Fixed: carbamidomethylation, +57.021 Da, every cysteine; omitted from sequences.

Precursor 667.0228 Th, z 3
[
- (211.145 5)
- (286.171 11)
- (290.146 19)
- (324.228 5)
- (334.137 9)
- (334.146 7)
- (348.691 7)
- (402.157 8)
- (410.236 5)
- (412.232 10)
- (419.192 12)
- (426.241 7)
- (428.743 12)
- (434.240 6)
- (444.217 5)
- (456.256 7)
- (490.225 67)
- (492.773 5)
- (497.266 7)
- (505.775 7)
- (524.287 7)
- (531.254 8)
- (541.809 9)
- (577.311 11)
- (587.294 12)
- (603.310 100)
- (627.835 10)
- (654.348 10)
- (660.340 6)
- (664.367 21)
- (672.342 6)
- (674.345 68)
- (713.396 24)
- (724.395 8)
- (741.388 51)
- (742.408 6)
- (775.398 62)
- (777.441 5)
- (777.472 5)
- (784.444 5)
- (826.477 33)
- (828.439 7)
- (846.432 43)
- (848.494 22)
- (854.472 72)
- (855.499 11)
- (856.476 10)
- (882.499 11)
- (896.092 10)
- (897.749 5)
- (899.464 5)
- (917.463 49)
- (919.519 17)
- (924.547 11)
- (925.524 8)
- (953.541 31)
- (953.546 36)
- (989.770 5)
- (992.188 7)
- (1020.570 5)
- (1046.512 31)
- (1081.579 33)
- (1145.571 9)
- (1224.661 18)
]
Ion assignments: 290.146 y2 +DR; 419.192 y3 +E; 490.225 y4 +A; 603.310 y5 +L; 674.345 y6 +A; 775.398 y7 +T; 846.432 y8 +A; 917.463 y9 +A; 1046.512 y10 +E; 1145.571 y11 +V; 531.254 b5; 741.388 b7 +PL; 854.472 b8 +L; 953.541 b9 +V; 577.311 b11++ +EA; 1224.661 b12 +A; 402.157 y3-NH3; 899.464 y9-H2O; 654.348 b13-H2O++; 713.396 a7; 826.477 a8; 211.145 PL internal; 324.228 PLL internal
Candidate peptides:
1. ASTRDPLLVEAATALAEDR [99%]
Mods: none
Chemical formula: C84H143N25O31
Monoisotopic mass: 1998.0382 Da
Explained intensity: 65%
Source protein: Tetratricopeptide repeat family protein (CCNA_03228, A0A0H3CBU7)
Measured neutral mass: 1998.047 Da
Residues whose order the peaks leave open: A1-D5, P6-L7, D18-R19

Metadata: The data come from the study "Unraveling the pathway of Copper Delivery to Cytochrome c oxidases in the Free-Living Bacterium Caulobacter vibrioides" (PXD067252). Organism of origin: Caulobacter vibrioides NA1000. The sample: strain: NA1000; material: whole cells. Protease for the digest: trypsin. Spectrometer: timsTOF Pro.